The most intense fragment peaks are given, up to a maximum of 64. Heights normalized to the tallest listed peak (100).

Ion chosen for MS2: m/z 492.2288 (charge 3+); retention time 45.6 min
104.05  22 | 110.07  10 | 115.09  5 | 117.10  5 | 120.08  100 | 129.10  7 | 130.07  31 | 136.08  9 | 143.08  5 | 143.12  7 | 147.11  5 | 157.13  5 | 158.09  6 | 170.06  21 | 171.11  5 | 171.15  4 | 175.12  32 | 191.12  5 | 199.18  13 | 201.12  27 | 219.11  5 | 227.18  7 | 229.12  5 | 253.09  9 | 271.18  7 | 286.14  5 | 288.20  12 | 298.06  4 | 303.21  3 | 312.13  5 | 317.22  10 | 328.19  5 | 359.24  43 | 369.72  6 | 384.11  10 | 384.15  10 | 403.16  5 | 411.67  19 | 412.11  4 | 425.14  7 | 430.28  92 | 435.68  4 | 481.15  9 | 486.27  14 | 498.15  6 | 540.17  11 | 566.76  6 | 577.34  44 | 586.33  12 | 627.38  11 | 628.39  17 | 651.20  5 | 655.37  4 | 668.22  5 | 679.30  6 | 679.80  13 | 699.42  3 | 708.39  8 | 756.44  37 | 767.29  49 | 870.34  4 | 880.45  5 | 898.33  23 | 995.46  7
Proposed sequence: VQDHDGDMFAAIR
ID confidence: confident, 99%
Modified residues: none
Theoretical neutral mass: 1473.6671 Da
Intensity explained: 59%
Cleavages seen: 8 of 12
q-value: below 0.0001
Protein: Polyphosphate kinase (ppk, A1B1L3)
Location: 337-349
Organism: Paracoccus denitrificans
Measured neutral mass: 1473.665 Da
Order not fixed by the main ion series: V1-D3, D5-D7
Peaks accounted for:
175.12	y1
288.20	y2
359.24	y3
430.28	y4
577.34	y5
708.39	y6
995.46	y9
566.76	y10^2
767.29	b7
384.15	b7^2
898.33	b8
158.09	y1-NH3
271.18	y2-NH3
679.30	y12-H2O^2
679.80	y12-NH3^2
870.34	a8
115.09	internal AA-CO
143.08	internal AA
191.12	internal FA-CO
219.11	internal FA
253.09	internal DH
425.14	internal DHDG
104.05	imm M
110.07	imm H
120.08	imm F

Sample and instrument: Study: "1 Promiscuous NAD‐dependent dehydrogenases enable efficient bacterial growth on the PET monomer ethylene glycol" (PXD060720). Sample species: Paracoccus denitrificans SD1. Protein digestion was performed with trypsin. Measured on Orbitrap Exploris 480 (HCD).